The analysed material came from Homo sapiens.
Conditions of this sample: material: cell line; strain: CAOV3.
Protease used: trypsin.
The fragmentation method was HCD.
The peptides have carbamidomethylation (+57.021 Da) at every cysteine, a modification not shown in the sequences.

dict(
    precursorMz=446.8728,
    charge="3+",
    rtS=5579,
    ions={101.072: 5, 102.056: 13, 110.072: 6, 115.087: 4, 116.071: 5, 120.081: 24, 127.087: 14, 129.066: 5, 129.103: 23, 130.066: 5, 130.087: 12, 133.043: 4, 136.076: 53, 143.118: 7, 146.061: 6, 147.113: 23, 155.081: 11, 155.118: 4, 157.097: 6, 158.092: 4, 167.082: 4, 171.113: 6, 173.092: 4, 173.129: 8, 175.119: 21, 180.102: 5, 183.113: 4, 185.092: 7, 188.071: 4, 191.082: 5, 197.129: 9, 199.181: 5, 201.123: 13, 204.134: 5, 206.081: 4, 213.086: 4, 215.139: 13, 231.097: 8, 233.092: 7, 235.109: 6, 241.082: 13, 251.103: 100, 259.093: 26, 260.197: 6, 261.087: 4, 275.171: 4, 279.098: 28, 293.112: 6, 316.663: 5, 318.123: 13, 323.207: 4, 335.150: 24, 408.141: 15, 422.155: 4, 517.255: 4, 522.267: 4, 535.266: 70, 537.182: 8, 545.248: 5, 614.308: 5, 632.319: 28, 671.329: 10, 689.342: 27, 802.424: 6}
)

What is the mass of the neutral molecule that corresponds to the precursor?
Neutral mass: 1337.597 Da; formula: (m/z − 1.00728) × 3.

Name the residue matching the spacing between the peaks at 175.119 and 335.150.
The separation is 160.031, consistent with cysteine (C) with carbamidomethylation at residue mass 160.031.

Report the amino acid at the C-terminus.
Arginine (R).

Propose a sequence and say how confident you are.
DYEEIGPSICR (99%)

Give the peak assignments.
m/z 102.056: imm E
m/z 127.087: GP-CO internal
m/z 133.043: imm C(cam)
m/z 136.076: imm Y
m/z 143.118: IG-CO internal
m/z 155.081: GP internal
m/z 157.097: PS-CO internal
m/z 158.092: y(1)-NH3
m/z 167.082: PS-H2O internal
m/z 171.113: IG internal
m/z 173.129: SI-CO internal
m/z 175.119: y(1)
m/z 183.113: SI-H2O internal
m/z 185.092: PS internal
m/z 201.123: SI internal
m/z 231.097: EE-CO internal
m/z 241.082: EE-H2O internal
m/z 251.103: a(2)
m/z 259.093: EE internal
m/z 261.087: b(2)-H2O
m/z 279.098: b(2)
m/z 293.112: YE internal
m/z 316.663: y(5) 2+
m/z 318.123: y(2)-NH3
m/z 335.150: y(2)
m/z 408.141: b(3)
m/z 422.155: YEE internal
m/z 517.255: y(4)-H2O
m/z 535.266: y(4)
m/z 537.182: b(4)
m/z 614.308: y(5)-H2O
m/z 632.319: y(5)
m/z 671.329: y(6)-H2O
m/z 689.342: y(6)
m/z 802.424: y(7)